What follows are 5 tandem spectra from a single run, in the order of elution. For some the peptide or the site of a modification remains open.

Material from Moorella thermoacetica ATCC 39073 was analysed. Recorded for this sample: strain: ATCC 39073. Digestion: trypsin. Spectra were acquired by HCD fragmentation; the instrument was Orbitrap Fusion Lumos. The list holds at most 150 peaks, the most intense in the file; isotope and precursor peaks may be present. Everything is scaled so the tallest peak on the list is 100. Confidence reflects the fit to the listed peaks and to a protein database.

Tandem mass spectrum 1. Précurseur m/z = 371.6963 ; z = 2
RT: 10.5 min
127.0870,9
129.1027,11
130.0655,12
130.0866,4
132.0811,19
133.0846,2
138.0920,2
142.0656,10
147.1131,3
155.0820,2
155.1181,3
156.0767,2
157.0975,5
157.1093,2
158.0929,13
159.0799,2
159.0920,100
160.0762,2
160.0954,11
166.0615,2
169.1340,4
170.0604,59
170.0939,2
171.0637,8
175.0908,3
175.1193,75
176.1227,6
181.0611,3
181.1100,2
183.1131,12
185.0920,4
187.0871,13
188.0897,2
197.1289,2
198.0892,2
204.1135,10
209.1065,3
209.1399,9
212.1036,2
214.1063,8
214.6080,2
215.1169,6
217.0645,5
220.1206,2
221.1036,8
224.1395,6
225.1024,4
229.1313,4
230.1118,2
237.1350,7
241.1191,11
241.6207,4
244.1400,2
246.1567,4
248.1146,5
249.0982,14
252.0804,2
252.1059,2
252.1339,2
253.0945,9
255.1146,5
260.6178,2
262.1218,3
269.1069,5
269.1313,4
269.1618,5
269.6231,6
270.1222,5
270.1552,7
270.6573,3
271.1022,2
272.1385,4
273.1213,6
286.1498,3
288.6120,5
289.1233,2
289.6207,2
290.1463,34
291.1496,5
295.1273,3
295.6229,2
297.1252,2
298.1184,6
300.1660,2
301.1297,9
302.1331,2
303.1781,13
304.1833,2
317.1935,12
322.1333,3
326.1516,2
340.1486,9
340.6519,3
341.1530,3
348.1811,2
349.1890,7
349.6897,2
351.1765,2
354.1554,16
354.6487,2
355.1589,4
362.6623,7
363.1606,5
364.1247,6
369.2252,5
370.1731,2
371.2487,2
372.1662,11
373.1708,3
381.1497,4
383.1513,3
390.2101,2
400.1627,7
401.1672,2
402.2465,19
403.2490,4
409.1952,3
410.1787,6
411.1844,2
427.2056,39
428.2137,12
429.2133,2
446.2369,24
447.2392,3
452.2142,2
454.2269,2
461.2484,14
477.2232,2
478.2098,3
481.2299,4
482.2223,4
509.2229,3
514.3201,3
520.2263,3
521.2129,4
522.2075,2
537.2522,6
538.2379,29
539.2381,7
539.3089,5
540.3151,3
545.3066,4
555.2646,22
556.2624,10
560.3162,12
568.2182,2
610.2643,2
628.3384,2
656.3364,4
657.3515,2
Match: AMHVAGR isolated at M+1, probability 0.90
Mods: none; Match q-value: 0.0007; Stretches of unproven order: A1-M2, A5-G6
Fragment matches:
* 157.11 = y1-18
* 158.09 = y1-17
* 175.09 = a2
* 175.12 = y1
* 176.12 = y1 iso1
* 215.12 = y2-17
* 270.16 = y5(2+)
* 270.66 = y5(2+) iso1
* 286.15 = y3-17
* 303.18 = y3
* 304.18 = y3 iso1
* 322.13 = b3-18
* 340.15 = b3
* 341.15 = b3 iso1
* 402.25 = y4
* 403.25 = y4 iso1
* 539.31 = y5
* 540.32 = y5 iso1

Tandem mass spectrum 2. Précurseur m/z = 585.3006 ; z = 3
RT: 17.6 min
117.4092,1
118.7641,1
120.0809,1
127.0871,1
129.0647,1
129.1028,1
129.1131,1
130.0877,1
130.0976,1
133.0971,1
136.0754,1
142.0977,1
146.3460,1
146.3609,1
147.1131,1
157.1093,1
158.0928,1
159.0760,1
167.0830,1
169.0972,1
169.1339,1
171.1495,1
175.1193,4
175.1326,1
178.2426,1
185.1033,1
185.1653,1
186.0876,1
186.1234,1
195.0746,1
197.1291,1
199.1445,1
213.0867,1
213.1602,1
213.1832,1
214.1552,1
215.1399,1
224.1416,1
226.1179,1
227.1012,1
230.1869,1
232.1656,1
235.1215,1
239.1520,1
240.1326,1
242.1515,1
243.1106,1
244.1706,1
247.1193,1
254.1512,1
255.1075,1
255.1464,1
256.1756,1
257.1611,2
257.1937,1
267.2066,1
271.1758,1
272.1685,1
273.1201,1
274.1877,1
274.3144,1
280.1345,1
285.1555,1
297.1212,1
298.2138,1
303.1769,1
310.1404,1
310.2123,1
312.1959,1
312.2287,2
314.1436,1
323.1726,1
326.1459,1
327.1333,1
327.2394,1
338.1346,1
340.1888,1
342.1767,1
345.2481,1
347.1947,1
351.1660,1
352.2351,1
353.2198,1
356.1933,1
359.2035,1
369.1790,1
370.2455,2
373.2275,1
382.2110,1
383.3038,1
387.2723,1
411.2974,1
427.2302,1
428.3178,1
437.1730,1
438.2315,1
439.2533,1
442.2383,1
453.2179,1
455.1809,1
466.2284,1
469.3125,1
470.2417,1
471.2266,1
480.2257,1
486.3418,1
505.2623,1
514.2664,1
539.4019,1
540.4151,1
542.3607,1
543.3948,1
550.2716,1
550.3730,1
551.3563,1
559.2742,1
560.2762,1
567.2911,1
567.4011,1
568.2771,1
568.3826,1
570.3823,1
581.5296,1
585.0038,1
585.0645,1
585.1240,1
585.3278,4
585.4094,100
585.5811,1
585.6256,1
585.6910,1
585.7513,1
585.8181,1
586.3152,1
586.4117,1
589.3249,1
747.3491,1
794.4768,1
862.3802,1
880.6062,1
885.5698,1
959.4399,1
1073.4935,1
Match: GKPVIGQGGPDSTPDAEK isolated at M+1, probability 0.55
Fragment matches:
* 129.10 = y1-18
* 130.09 = y1-17
* 147.11 = y1
* 169.10 = b2-17
* 186.12 = b2
* 347.19 = y3
* 480.23 = y9(2+)
* 559.27 = y5
* 560.28 = y5 iso1
* 747.35 = y7
* 862.38 = y8
* 959.44 = y9
* 1073.49 = y11

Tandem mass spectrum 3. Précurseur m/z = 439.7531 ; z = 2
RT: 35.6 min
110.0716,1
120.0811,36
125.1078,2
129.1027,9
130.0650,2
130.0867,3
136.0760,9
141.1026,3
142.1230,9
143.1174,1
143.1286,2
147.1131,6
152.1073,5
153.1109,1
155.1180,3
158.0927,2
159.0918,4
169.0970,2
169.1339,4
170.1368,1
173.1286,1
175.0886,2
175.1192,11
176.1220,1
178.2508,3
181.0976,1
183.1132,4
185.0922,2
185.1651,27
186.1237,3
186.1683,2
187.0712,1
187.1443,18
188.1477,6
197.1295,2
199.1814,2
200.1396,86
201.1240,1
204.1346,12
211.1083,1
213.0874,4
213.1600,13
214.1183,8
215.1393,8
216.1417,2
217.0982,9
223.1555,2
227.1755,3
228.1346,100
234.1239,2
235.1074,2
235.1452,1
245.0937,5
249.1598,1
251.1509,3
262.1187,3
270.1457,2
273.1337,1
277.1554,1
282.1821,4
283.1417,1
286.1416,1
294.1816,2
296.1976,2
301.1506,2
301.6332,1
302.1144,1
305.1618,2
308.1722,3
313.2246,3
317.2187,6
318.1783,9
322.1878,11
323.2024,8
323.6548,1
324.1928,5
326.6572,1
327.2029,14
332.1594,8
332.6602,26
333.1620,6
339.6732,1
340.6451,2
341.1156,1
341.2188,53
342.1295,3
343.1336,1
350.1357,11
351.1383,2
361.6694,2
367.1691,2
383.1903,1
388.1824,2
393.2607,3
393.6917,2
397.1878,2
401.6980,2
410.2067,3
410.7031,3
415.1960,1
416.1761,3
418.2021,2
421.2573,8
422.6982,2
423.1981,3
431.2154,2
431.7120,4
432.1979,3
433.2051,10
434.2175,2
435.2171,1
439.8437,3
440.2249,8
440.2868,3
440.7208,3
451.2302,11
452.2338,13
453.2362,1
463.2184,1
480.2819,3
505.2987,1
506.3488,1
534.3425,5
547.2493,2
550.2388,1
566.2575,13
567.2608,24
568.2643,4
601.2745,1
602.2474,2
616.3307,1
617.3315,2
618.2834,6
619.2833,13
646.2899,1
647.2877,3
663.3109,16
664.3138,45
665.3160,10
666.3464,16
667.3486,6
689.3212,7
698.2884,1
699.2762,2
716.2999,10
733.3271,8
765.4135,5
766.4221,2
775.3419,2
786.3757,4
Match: LVGEYLGK, probability 0.90
Mods: none; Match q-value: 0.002; Stretches of unproven order: G3-E4
Fragment matches:
* 129.10 = y1-18
* 130.09 = y1-17
* 136.08 = imm(Y)
* 147.11 = y1
* 185.17 = a2
* 186.12 = y2-18
* 186.17 = a2 iso1
* 204.13 = y2
* 213.16 = b2
* 317.22 = y3
* 480.28 = y4
* 666.35 = y6
* 667.35 = y6 iso1
* 765.41 = y7
* 766.42 = y7 iso1

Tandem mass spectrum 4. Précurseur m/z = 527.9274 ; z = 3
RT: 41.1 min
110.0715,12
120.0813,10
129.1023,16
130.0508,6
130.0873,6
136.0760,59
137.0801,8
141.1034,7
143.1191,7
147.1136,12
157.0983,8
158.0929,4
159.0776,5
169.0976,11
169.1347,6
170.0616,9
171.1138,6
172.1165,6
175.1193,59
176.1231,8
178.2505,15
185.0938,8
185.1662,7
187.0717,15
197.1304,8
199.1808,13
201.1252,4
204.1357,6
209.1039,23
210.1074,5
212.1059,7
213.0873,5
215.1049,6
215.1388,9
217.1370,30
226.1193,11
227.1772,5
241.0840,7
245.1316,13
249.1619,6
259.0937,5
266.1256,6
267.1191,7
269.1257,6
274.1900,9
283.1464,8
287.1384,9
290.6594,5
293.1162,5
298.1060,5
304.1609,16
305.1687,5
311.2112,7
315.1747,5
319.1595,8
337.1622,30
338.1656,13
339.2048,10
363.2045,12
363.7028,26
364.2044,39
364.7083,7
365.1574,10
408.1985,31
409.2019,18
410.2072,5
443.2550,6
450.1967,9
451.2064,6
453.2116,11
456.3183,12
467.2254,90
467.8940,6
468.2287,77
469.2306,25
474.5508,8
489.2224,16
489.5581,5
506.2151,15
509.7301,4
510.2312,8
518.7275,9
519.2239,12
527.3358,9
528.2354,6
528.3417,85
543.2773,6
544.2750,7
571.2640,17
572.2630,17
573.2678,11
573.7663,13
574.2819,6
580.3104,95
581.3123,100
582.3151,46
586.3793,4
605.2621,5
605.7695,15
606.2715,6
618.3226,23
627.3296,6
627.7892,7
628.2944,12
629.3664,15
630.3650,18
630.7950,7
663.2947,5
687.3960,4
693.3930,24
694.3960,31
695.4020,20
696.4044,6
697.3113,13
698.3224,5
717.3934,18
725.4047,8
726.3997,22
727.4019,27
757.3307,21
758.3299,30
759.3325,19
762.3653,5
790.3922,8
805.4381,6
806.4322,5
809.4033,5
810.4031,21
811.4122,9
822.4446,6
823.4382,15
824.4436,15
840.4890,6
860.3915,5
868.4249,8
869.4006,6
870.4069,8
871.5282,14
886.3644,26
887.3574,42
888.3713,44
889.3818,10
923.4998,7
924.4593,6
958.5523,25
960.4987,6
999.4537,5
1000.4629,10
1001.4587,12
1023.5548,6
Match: AHQAYGEEIIYER isolated at M+3, probability 0.99
Mods: none; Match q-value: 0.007; Stretches of unproven order: A1-H2, G6-E7
Fragment matches:
* 110.07 = imm(H)
* 136.08 = imm(Y)
* 137.08 = imm(Y) iso1
* 158.09 = y1-17
* 175.12 = y1
* 176.12 = y1 iso1
* 209.10 = b2
* 210.11 = b2 iso1
* 287.14 = y2-17
* 290.66 = y4(2+)
* 304.16 = y2
* 337.16 = b3
* 338.17 = b3 iso1
* 408.20 = b4
* 409.20 = b4 iso1
* 410.21 = b4 iso2
* 450.20 = y3-17
* 467.23 = y3
* 571.26 = b5
* 572.26 = b5 iso1
* 573.27 = b5 iso2
* 580.31 = y4
* 581.31 = y4 iso1
* 582.32 = y4 iso2
* 693.39 = y5
* 694.40 = y5 iso1
* 695.40 = y5 iso2
* 696.40 = y5 iso3
* 757.33 = b7
* 758.33 = b7 iso1
* 759.33 = b7 iso2
* 822.44 = y6
* 886.36 = b8
* 999.45 = b9
* 1000.46 = b9 iso1
* 1001.46 = b9 iso2

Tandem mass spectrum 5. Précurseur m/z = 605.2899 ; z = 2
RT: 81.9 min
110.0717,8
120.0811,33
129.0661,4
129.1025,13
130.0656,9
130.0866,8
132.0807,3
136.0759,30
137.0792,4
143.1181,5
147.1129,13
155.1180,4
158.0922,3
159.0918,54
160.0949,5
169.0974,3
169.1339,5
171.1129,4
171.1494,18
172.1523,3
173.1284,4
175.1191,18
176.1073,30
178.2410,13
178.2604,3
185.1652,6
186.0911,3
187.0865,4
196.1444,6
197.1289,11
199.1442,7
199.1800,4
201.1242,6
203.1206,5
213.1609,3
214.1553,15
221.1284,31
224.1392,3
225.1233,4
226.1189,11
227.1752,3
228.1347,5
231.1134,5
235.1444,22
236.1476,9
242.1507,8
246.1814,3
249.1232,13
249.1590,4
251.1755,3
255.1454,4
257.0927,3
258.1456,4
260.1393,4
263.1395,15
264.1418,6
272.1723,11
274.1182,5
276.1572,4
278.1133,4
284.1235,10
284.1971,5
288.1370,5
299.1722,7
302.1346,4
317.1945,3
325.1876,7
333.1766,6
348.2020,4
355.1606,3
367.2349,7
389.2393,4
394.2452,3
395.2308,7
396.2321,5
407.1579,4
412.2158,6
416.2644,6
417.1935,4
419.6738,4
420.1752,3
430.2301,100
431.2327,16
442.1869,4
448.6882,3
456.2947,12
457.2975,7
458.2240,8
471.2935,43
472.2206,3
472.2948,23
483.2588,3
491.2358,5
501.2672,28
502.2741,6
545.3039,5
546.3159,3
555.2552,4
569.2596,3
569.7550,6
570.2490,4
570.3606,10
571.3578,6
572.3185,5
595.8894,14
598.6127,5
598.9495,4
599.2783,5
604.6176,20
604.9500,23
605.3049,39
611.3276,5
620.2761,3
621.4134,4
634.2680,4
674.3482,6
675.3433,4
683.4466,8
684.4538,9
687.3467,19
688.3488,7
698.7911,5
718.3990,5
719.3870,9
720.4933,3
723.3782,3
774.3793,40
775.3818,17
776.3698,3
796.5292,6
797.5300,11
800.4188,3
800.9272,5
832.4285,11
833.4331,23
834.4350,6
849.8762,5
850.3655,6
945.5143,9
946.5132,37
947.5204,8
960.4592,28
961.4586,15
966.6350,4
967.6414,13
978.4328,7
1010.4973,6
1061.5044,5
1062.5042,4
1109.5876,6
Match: FTWSWAPGEK isolated at M+1, probability 0.99
Mods: none; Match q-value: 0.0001; Stretches of unproven order: none
Fragment matches:
* 120.08 = imm(F)
* 129.10 = y1-18
* 130.09 = y1-17
* 147.11 = y1
* 159.09 = imm(W)
* 160.09 = imm(W) iso1
* 221.13 = a2
* 226.12 = APG internal
* 231.11 = b2-18
* 249.12 = b2
* 258.15 = y2-18
* 276.16 = y2
* 284.12 = PGE internal
* 333.18 = y3
* 355.16 = APGE internal
* 412.22 = y4-18
* 417.19 = b3-18
* 430.23 = y4
* 431.23 = y4 iso1
* 472.22 = y8-17(2+)
* 483.26 = y5-18
* 501.27 = y5
* 502.27 = y5 iso1
* 687.35 = y6
* 688.35 = y6 iso1
* 774.38 = y7
* 775.38 = y7 iso1
* 960.46 = y8
* 961.46 = y8 iso1
* 1061.50 = y9
* 1062.50 = y9 iso1